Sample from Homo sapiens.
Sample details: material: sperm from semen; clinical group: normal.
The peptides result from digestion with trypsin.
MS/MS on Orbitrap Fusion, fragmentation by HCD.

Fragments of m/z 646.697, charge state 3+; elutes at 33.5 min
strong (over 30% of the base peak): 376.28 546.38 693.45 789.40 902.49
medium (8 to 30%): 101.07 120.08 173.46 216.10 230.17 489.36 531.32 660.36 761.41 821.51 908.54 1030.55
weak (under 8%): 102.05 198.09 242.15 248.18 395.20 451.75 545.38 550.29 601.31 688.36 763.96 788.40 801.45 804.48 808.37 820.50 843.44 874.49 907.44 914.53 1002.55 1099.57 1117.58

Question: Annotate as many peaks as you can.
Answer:
m/z 376.28: y1
m/z 489.36: y2
m/z 546.38: y3
m/z 693.45: y4
m/z 821.51: y5
m/z 908.54: y6
m/z 531.32: b3
m/z 660.36: b4
m/z 789.40: b5
m/z 902.49: b6
m/z 1030.55: b7
m/z 1117.58: b8
m/z 804.48: y5-NH3
m/z 1099.57: b8-H2O
m/z 761.41: a5
m/z 874.49: a6
m/z 1002.55: a7
m/z 198.09: QS-H2O internal
m/z 216.10: QS internal
m/z 242.15: LQ internal
m/z 101.07: imm(Q)
m/z 102.05: imm(E)
m/z 120.08: imm(F)
m/z 230.17: tag ion

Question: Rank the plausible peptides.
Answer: [+229.1629]-MGLEELQSQFGLK[+229.1629]
Match confidence: secure
Close rivals: none close

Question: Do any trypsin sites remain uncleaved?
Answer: Zero.